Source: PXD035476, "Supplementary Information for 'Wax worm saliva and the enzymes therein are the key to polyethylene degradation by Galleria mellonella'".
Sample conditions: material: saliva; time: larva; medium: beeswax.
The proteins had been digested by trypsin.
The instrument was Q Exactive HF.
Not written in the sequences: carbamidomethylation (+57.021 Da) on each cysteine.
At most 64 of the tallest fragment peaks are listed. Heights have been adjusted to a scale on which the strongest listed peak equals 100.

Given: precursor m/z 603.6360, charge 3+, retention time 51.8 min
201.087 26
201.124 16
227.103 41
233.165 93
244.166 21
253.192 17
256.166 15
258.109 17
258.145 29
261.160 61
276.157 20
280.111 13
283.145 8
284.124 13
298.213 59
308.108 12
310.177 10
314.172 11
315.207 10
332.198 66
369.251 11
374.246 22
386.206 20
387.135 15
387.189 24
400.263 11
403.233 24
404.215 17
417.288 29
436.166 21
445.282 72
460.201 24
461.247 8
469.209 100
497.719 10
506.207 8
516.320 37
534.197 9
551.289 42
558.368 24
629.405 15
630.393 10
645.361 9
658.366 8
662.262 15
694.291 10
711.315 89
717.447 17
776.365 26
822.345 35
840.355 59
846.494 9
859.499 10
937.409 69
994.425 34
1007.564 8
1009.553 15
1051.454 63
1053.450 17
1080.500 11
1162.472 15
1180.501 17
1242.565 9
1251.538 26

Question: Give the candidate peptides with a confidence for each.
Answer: IALFIAEGGPECFQEK [high, 99%]

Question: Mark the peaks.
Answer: int AE (201.087); int PE (227.103); int LF-CO (233.165); int QE (258.109); y2-H2O (258.145); int LF (261.160); y2 (276.157); int CF-CO (280.111); int GPE (284.124); b3 (298.213); int CF (308.108); int IAE (314.172); int ALF (332.198); int LFI (374.246); y3-H2O (386.206); int PEC (387.135); y3-NH3 (387.189); y3 (404.215); a4 (417.288); int CFQ (436.166); b4 (445.282); y7-H2O^2+ (460.201); y7^2+ (469.209); y8^2+ (497.719); y4 (551.289); b5 (558.368); b6 (629.405); int PECFQ (662.262); y5-NH3 (694.291); y5 (711.315); y6-H2O (822.345); y6 (840.355); y7 (937.409); y8 (994.425); y9 (1051.454); y10-H2O (1162.472); y10 (1180.501); y11 (1251.538)

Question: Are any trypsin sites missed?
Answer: None were missed.

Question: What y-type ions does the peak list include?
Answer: y2, y3, y4, y5, y6, y7, y8, y9, y10 and y11.